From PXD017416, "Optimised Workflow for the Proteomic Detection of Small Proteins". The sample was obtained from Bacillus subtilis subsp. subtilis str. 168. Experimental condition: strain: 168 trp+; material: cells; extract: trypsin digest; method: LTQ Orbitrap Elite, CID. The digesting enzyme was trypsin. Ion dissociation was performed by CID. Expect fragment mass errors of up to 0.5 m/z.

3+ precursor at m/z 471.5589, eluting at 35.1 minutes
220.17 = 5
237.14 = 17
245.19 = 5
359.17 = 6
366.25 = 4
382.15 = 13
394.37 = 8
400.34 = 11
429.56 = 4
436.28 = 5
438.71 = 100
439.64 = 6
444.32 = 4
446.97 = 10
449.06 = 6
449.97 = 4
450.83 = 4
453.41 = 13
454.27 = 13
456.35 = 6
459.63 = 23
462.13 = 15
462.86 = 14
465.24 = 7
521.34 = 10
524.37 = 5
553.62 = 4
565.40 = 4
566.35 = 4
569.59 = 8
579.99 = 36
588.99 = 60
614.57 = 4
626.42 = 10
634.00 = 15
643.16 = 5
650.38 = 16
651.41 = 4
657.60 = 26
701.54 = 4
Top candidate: VHEFLHEMNEK
Estimated probability: 0.99
Mods: none
Calculated mass: 1411.6554 Da
Precursor mass error: -0.4 ppm
Matched intensity: 66%
Bond coverage: 8 of 10
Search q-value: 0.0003
Measured neutral mass: 1411.655 Da
Order not shown by the fragments: F4-L5, M8-N9
Explained peaks:
220.17 = 5 unknown
237.14 = 17 b2+
245.19 = 5 unknown
359.17 = 6 unknown
366.25 = 4 b3+
382.15 = 13 b6++
394.37 = 8 y6++
400.34 = 11 unknown
429.56 = 4 unknown
436.28 = 5 unknown
438.71 = 100 y10+++
439.64 = 6 unknown
444.32 = 4 unknown
446.97 = 10 b7++
449.06 = 6 unknown
449.97 = 4 unknown
450.83 = 4 unknown
453.41 = 13 unknown
454.27 = 13 unknown
456.35 = 6 unknown
459.63 = 23 unknown
462.13 = 15 unknown
462.86 = 14 unknown
465.24 = 7 unknown
521.34 = 10 y4+
524.37 = 5 y8++
553.62 = 4 unknown
565.40 = 4 unknown
566.35 = 4 unknown
569.59 = 8 b9++
579.99 = 36 y9-H2O++
588.99 = 60 y9++
614.57 = 4 unknown
626.42 = 10 b5+
634.00 = 15 b10++
643.16 = 5 unknown
650.38 = 16 y5+
651.41 = 4 y5+ iso1
657.60 = 26 y10++
701.54 = 4 unknown